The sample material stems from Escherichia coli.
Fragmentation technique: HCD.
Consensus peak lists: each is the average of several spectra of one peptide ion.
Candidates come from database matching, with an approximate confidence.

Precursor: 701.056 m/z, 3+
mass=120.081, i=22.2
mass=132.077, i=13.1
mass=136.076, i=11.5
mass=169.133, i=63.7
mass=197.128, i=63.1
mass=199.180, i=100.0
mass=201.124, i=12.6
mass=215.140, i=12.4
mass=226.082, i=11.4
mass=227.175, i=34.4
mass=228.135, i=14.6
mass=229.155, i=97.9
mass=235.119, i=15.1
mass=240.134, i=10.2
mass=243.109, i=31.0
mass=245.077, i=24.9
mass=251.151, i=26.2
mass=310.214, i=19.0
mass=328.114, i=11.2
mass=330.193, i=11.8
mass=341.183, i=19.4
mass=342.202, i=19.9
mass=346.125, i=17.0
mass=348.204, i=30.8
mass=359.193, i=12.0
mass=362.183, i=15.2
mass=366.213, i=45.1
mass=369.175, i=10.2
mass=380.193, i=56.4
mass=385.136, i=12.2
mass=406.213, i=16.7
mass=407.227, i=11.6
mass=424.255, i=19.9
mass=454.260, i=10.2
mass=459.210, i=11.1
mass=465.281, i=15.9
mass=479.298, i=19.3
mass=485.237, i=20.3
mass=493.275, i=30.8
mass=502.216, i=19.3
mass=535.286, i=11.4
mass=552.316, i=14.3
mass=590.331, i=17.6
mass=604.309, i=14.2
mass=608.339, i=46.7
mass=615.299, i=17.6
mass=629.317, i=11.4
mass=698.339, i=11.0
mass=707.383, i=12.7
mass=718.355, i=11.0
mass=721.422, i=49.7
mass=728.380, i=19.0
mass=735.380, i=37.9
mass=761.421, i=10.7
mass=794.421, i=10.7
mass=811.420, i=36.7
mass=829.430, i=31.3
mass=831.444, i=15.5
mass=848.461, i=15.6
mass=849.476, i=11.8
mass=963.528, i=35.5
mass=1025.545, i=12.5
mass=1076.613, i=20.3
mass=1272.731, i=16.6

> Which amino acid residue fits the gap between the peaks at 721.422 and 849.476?
Gap of 128.054 observed, consistent with residue mass 128.059 for glutamine (Q).

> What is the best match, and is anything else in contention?
LIDETGVTPVINQIELHPL
Certainty: 99%
Other possibilities: n/a

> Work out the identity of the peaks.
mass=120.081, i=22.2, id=?
mass=132.077, i=13.1, id=?
mass=136.076, i=11.5, id=?
mass=169.133, i=63.7, id=int PV-CO
mass=197.128, i=63.1, id=int PV
mass=199.180, i=100.0, id=a2
mass=201.124, i=12.6, id=int VT
mass=215.140, i=12.4, id=?
mass=226.082, i=11.4, id=?
mass=227.175, i=34.4, id=b2
mass=228.135, i=14.6, id=int IN
mass=229.155, i=97.9, id=y2
mass=235.119, i=15.1, id=int HP
mass=240.134, i=10.2, id=?
mass=243.109, i=31.0, id=int NQ
mass=245.077, i=24.9, id=int DE
mass=251.151, i=26.2, id=int LH
mass=310.214, i=19.0, id=int PVI
mass=328.114, i=11.2, id=int DET-H2O
mass=330.193, i=11.8, id=?
mass=341.183, i=19.4, id=?
mass=342.202, i=19.9, id=b3
mass=346.125, i=17.0, id=int DET
mass=348.204, i=30.8, id=y3-H2O
mass=359.193, i=12.0, id=int TGVT
mass=362.183, i=15.2, id=int ELH-H2O
mass=366.213, i=45.1, id=y3
mass=369.175, i=10.2, id=?
mass=380.193, i=56.4, id=int ELH
mass=385.136, i=12.2, id=?
mass=406.213, i=16.7, id=?
mass=407.227, i=11.6, id=?
mass=424.255, i=19.9, id=int PVIN
mass=454.260, i=10.2, id=?
mass=459.210, i=11.1, id=int IDET
mass=465.281, i=15.9, id=?
mass=479.298, i=19.3, id=y4
mass=485.237, i=20.3, id=int NQIE
mass=493.275, i=30.8, id=int IELH
mass=502.216, i=19.3, id=?
mass=535.286, i=11.4, id=?
mass=552.316, i=14.3, id=int PVINQ
mass=590.331, i=17.6, id=y5-H2O
mass=604.309, i=14.2, id=?
mass=608.339, i=46.7, id=y5
mass=615.299, i=17.6, id=?
mass=629.317, i=11.4, id=b6
mass=698.339, i=11.0, id=?
mass=707.383, i=12.7, id=?
mass=718.355, i=11.0, id=?
mass=721.422, i=49.7, id=y6
mass=728.380, i=19.0, id=b7
mass=735.380, i=37.9, id=?
mass=761.421, i=10.7, id=?
mass=794.421, i=10.7, id=?
mass=811.420, i=36.7, id=b8-H2O
mass=829.430, i=31.3, id=b8
mass=831.444, i=15.5, id=?
mass=848.461, i=15.6, id=?
mass=849.476, i=11.8, id=y7
mass=963.528, i=35.5, id=y8
mass=1025.545, i=12.5, id=b10
mass=1076.613, i=20.3, id=y9
mass=1272.731, i=16.6, id=y11